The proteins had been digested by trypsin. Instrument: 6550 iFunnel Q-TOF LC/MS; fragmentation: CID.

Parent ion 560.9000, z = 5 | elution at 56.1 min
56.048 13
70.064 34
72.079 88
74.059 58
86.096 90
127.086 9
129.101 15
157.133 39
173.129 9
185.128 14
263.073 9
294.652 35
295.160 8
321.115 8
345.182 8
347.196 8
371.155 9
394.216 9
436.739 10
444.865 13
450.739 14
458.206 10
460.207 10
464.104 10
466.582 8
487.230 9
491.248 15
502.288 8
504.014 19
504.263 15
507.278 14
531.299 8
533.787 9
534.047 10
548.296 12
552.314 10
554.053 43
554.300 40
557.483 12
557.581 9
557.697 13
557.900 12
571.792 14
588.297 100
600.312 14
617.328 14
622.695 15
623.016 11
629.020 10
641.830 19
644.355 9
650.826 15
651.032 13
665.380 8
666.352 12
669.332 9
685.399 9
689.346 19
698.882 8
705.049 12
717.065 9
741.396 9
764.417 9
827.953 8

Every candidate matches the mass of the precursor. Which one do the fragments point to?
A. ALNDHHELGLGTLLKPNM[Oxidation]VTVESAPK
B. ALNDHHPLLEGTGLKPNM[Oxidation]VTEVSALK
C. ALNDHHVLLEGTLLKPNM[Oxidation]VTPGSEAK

C, namely ALNDHHVLLEGTLLKPNM[Oxidation]VTPGSEAK.

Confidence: very strong
Identified fragments: 70.06 is P immonium | 72.08 is V immonium | 74.06 is y1^2 | 86.10 is L/I immonium | 129.10 is y1-18 | 157.13 is a2 | 185.13 is b2 | 294.65 is y6^2 | 345.18 is y7^2 | 347.20 is y3 | 371.16 is internal-PGSE | 450.74 is b8^2 | 458.21 is internal-PNM[Oxidation]V | 487.23 is internal-KPNM[Oxidation] | 491.25 is y5 | 507.28 is b9^2 | 552.31 is b15^3 | 571.79 is b10^2 | 588.30 is y6 | 600.31 is b11^2 | 641.83 is b12-18^2 | 650.83 is b12^2 | 689.35 is y7 | 705.05 is y20^3 | 827.95 is b15^2